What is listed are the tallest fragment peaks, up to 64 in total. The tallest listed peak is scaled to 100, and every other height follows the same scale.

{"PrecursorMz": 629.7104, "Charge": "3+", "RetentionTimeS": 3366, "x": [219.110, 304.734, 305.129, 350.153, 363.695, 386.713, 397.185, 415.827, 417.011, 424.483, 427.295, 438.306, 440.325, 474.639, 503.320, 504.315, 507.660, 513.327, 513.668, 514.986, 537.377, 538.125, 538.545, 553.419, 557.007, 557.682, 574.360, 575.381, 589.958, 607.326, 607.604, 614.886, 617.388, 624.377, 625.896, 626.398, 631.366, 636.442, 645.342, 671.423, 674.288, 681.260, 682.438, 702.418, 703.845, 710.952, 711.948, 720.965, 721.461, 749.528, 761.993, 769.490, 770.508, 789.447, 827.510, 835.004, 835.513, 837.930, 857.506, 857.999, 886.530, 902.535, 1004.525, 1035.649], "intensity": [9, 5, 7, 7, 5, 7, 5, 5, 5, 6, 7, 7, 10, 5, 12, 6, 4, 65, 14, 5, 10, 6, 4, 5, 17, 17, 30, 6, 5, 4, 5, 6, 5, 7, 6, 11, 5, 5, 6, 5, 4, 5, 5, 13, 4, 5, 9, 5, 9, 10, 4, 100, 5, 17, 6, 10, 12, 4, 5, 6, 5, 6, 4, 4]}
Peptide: AFMPVLKVVLSQASKLGV
Assignment confidence: firm, 99%
Calculated mass: 1886.1063 Da | Mass error: +1.6 ppm | Matched intensity: 59% | Bonds covered: 11 of 17 | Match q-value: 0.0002 | Source protein: Protein transport protein Sec31A (Sec31a, Q3UPL0) | Precursor neutral mass: 1886.109 Da
Peaks accounted for: 503.320 -> y5 | 574.360 -> y6 +A | 702.418 -> y7 +Q | 789.447 -> y8 +S | 902.535 -> y9 +L | 614.886 -> y12++ +KVV | 671.423 -> y13++ +L | 720.965 -> y14++ +V | 769.490 -> y15++ +P | 513.327 -> y15+++ | 835.004 -> y16++ +M | 557.007 -> y16+++ | 219.110 -> b2 +AF | 350.153 -> b3 +M | 886.530 -> b8 | 386.713 -> y8-NH3++ | 711.948 -> y14-H2O++ | 438.306 -> int. PVLK | 440.325 -> int. VLKV | 537.377 -> int. PVLKV | 636.442 -> int. PVLKVV | 835.513 -> y16++ M+1

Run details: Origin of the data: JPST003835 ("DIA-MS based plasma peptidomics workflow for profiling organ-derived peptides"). The analysed material came from Mus musculus. Experimental condition: material: pancreas; extract: endogenous peptide extract. Digestion: none; peptides measured without protease treatment. Instrument of acquisition: timsTOF HT.